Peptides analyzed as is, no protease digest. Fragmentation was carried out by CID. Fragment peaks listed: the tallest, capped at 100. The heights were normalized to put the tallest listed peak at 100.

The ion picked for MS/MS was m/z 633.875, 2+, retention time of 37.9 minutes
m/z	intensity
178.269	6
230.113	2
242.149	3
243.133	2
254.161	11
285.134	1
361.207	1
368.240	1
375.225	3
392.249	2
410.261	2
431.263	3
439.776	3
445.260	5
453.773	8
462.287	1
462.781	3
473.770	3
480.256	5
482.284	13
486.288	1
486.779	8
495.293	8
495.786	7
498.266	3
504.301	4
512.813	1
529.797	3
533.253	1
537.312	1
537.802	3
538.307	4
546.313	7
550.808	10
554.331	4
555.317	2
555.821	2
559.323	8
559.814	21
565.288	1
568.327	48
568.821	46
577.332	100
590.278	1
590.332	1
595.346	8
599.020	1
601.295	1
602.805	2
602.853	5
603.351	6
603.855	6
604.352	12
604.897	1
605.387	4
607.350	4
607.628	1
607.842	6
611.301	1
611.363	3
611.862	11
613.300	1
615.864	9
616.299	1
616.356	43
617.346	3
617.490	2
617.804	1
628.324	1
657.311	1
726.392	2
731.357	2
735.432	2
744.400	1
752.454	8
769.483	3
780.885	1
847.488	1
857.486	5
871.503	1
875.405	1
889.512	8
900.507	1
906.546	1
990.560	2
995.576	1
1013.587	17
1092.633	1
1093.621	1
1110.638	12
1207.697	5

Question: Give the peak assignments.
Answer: 361.207 -> y3, 498.266 -> y4, 744.400 -> y6, 857.486 -> y7, 1013.587 -> y8, 1110.638 -> y9, 555.821 -> y9 2+, 254.161 -> b2, 410.261 -> b3, 769.483 -> b6, 906.546 -> b7, 453.773 -> b7 2+, 504.301 -> b8 2+, 568.327 -> b9 2+, 242.149 -> y2-H2O, 243.133 -> y2-NH3, 480.256 -> y4-H2O, 726.392 -> y6-H2O, 995.576 -> y8-H2O, 1092.633 -> y9-H2O, 1093.621 -> y9-NH3, 392.249 -> b3-H2O, 605.387 -> b5-NH3, 752.454 -> b6-NH3, 889.512 -> b7-NH3, 445.260 -> b7-NH3 2+, 990.560 -> b8-NH3, 495.293 -> b8-H2O 2+, 495.786 -> b8-NH3 2+, 559.323 -> b9-H2O 2+, 559.814 -> b9-NH3 2+

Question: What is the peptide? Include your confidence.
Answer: RPRLVFHTQL
Est. probability: 99%

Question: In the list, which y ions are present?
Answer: y3, y4, y6, y7, y8 and y9.